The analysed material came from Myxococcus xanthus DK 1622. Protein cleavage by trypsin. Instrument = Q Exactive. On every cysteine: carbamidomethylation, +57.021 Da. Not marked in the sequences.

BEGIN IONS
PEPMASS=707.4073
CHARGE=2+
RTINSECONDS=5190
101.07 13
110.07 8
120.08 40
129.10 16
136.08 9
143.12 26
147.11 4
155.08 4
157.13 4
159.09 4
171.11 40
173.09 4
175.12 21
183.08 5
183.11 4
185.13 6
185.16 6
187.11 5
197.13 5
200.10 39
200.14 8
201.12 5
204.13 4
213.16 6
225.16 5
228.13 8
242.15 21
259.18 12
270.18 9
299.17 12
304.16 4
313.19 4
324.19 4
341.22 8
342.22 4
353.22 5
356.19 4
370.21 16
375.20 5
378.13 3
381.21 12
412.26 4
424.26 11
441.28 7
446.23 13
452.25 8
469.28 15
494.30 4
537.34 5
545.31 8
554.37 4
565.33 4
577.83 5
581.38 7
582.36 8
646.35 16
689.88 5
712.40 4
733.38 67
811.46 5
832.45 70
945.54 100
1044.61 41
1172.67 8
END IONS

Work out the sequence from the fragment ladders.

Neutral mass 1412.800 Da (precursor m/z 707.4073, 2+).

y series from the C-terminal end, starting value H2O + H+ (19.018):
y1 175.12: +156.10 = R
y2 304.16: +129.04 = E
y3 375.20: +71.04 = A
y4 446.23: +71.03 = A
y5 545.31: +99.08 = V
y6 646.35: +101.04 = T
y7 733.38: +87.03 = S
y8 832.45: +99.07 = V
y9 945.54: +113.09 = L/I
y10 1044.61: +99.07 = V
y11 1172.67: +128.06 = Q
What is left from the last y ion to MH+: 241.14 = a gap, perhaps L/I + Q

In the b series, reading runs from the N-terminus and begins at a proton (1.007):
b2 171.11: +170.10 = a gap, perhaps A + V, or G + L/I
b3 242.15: +71.04 = A
b4 370.21: +128.06 = Q
b5 469.28: +99.07 = V
b6 582.36: +113.08 = L/I

Reading, N- to C-terminus: [170.10]AQVLVSTVAAER (unresolved stretches are given as masses). Any L could be I.

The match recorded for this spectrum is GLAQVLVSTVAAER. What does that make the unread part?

GL accounts for the 170.10 gap (calc. 170.106).
The peptide's calculated mass is 1412.799 Da.

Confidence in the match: 0.99
Peaks accounted for:
mz,ion
101.07,imm. Q
143.12,a2
157.13,internal LA-CO
171.11,b2
175.12,y1
183.11,internal TV-H2O
185.13,internal LA
185.16,internal VL-CO
187.11,internal VS
200.10,internal AQ
200.14,internal QV-CO
201.12,internal TV
213.16,internal VL
228.13,internal QV
242.15,b3
299.17,internal AQV
304.16,y2
313.19,internal LAQ
341.22,internal QVL
342.22,a4
370.21,b4
375.20,y3
412.26,internal LAQV
441.28,a5
446.23,y4
452.25,b5-NH3
469.28,b5
545.31,y5
554.37,a6
565.33,b6-NH3
577.83,y11-H2O 2+
582.36,b6
646.35,y6
733.38,y7
832.45,y8
945.54,y9
1044.61,y10
1172.67,y11